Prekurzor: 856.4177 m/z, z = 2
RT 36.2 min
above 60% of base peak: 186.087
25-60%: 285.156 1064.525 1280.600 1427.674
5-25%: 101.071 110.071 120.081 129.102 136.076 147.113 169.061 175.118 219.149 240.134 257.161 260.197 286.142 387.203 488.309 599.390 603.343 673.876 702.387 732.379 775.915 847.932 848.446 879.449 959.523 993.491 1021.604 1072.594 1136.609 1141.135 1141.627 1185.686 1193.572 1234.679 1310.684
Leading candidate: ANVFSEANFEDEVLK
Probability correct: 99%
PTMs: none
Theoretical neutral mass: 1710.8101 Da
Precursor mass error: +6.3 ppm
Matched intensity: 69%
Bonds covered: 12 of 14
Precursor neutral mass: 1710.821 Da
Order not fixed by the main ion series: A1-N2, E12-V13
Fragment assignments: 120.081 is immonium F, 129.102 is y1-H2O, 147.113 is y1, 169.061 is b2-NH3, 186.087 is b2, 257.161 is a3, 260.197 is y2, 285.156 is b3, 488.309 is y4, 603.343 is y5, 732.379 is y6, 879.449 is y7, 993.491 is y8, 1064.525 is y9, 1193.572 is y10, 1280.600 is y11, 1427.674 is y12

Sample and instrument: Species: Akkermansia muciniphila ATCC BAA-835. Conditions of this sample: strain: MucT (ATCC BAA-835); material: cells; medium: basal medium; treatment: vehicle control; time: 21 h. Digestion was done with trypsin. Acquisition details: instrument Orbitrap Exploris 480, fragmentation HCD.